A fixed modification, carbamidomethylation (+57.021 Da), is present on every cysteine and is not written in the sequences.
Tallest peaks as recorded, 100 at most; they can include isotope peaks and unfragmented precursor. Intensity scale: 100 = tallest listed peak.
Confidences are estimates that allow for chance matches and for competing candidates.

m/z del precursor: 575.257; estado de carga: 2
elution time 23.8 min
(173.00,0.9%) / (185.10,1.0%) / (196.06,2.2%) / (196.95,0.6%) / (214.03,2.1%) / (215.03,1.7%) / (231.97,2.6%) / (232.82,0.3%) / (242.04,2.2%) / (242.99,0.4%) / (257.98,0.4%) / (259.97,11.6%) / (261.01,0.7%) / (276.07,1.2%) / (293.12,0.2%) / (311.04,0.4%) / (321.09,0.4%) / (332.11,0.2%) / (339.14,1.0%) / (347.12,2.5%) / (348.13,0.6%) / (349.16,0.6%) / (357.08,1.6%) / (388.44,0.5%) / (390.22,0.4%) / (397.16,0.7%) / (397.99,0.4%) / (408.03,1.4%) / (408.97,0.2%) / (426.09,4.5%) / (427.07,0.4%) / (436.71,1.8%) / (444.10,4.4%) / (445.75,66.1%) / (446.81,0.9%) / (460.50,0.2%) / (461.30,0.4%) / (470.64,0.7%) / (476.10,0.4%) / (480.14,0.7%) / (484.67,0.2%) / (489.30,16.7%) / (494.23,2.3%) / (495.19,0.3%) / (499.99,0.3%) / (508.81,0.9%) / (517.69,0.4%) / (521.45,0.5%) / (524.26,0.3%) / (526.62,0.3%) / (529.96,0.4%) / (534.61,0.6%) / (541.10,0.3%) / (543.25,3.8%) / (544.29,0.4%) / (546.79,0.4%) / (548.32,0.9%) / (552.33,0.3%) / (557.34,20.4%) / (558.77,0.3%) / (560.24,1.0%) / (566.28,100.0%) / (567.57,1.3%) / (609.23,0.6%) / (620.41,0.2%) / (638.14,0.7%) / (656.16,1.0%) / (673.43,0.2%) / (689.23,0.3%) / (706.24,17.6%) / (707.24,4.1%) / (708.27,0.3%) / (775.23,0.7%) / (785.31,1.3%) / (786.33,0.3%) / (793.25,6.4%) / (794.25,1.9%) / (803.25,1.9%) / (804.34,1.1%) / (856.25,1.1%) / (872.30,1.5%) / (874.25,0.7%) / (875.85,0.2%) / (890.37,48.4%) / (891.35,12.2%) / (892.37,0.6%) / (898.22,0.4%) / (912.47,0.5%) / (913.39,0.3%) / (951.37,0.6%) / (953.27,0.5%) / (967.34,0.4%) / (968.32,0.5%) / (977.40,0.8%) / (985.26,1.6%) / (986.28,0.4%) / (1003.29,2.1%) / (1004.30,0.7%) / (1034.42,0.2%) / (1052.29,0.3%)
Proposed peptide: N[Deamidated]GSPSPDFAEK - 98%
Modified residues: deamidation on N1 | Elemental formula: C49H72N12O20 | Calculated mass: 1148.4986 Da | Matched intensity: 80% | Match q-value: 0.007 | Measured neutral mass: 1148.499 Da | Stretches of unproven order: N1-G2, P6-D7, A9-E10
Annotation:
mz,ion
231.97,a3
242.04,b3-H2O
259.97,b3
347.12,y3
426.09,b5-H2O
444.10,b5
445.75,y8 2+
489.30,y9 2+
494.23,y4
495.19,y4 isotope
566.28,prec-H2O 2+
706.24,y6
707.24,y6 isotope
793.25,y7
794.25,y7 isotope
890.37,y8
891.35,y8 isotope
1003.29,b10
1004.30,b10 isotope

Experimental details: Instrument and fragmentation method: Orbitrap Fusion ETD, CID. Fragment masses are of low resolution, good to about 0.5 m/z. The sample consists of synthetic peptides.